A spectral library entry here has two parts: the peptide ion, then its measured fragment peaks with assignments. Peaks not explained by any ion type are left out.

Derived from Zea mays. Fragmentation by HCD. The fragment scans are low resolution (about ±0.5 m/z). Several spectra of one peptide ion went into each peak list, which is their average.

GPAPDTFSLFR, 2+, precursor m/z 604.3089
[120.17,0.25] imm F
[127.13,0.49] a2
[155.07,0.75] b2
[157.08,0.29] y1-18
[175.07,0.30] y1
[198.14,0.06] a3
[226.11,0.25] b3
[491.88,0.51] y8(2+)
[522.26,0.16] y4
[669.39,0.18] y5
[670.36,0.06] y5 iso1
[770.40,0.49] y6
[771.38,0.23] y6 iso1
[885.43,0.33] y7
[982.45,1.00] y8
[983.46,0.54] y8 iso1
[1053.51,0.24] y9
[1054.48,0.16] y9 iso1
Confidence in the match: high, 99%

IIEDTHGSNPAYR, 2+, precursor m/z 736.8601
[550.47,0.07] y10-18(2+)
[681.25,0.15] a6
[707.28,0.20] y6
[709.32,0.08] b6
[764.30,1.00] y7
[765.27,0.45] y7 iso1
[901.37,0.52] y8
[1002.40,0.25] y9
[1003.38,0.13] y9 iso1
[1117.42,0.22] y10
[1246.45,0.40] y11
[1247.48,0.24] y11 iso1
Confidence in the match: high, 99%

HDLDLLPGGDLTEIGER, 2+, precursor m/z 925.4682
[175.11,0.07] y1
[253.14,0.20] b2
[344.21,0.05] y3-17
[348.22,0.06] b3-18
[366.21,0.06] b3
[457.28,0.05] y4-17
[481.29,0.23] b4
[566.39,0.08] a5
[577.36,0.02] b5-17
[594.36,0.29] b5
[679.50,0.10] a6
[689.48,0.06] b6-18
[707.50,0.29] b6
[817.55,0.10] y7
[916.78,0.03] precursor-18(2+)
[1046.61,0.05] y10
[1047.60,0.04] y10 iso1
[1125.67,0.03] y11-18
[1143.65,1.00] y11
[1144.64,0.47] y11 iso1
[1238.71,0.01] y12-18
[1256.75,0.14] y12
[1257.71,0.08] y12 iso1
[1369.84,0.09] y13
[1370.82,0.05] y13 iso1
[1484.87,0.05] y14
[1485.84,0.03] y14 iso1
[1597.93,0.07] y15
[1598.97,0.04] y15 iso1
Confidence in the match: high, 99%